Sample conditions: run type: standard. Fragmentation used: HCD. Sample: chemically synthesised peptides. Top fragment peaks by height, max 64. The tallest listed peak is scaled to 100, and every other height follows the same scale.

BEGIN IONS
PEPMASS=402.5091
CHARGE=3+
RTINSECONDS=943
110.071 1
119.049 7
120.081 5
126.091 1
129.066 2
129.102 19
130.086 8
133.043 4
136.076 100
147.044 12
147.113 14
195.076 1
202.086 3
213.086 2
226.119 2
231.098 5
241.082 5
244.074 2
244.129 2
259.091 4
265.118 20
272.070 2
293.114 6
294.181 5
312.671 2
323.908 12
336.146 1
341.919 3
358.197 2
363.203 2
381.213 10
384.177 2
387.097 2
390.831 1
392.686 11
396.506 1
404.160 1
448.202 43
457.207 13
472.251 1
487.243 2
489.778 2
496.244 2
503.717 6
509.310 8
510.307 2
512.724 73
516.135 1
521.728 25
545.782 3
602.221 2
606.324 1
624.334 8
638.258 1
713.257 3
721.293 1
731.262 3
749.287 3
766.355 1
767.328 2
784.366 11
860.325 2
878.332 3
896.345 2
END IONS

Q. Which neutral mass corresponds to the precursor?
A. 1204.505 Da; that is (m/z − 1.00728) times 3.

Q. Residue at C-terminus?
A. K (lysine).

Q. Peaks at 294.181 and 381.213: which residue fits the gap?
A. The spacing comes out at 87.032. That corresponds to serine (S), residue mass 87.032.

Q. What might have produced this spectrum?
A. YEEC(+57.02)DKSFK
How sure: 0.99

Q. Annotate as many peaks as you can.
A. 147.113 y1; 294.181 y2; 381.213 y3; 509.310 y4; 624.334 y5; 312.671 y5(2+); 784.366 y6; 392.686 y6(2+); 457.207 y7(2+); 521.728 y8(2+); 293.114 b2; 129.102 y1-H2O; 130.086 y1-NH3; 363.203 y3-H2O; 606.324 y5-H2O; 766.355 y6-H2O; 384.177 y6-NH3(2+); 448.202 y7-H2O(2+); 512.724 y8-H2O(2+); 265.118 a2; 396.506 prec-H2O(3+); 231.098 int. EE-CO; 241.082 int. EE-H2O; 244.129 int. DK; 259.091 int. EE; 404.160 int. C(+57.02)DK; 120.081 imm(F); 133.043 imm(C(cam)); 136.076 imm(Y)

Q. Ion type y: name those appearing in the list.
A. y1, y2, y3, y4, y5, y6, y7 and y8.

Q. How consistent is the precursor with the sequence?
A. The calculated value is m/z 402.5096, and the resulting error is -1.3 ppm.

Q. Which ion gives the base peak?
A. The ion imm(Y) gives the peak at m/z 136.076; it corresponds to the immonium ion of tyrosine.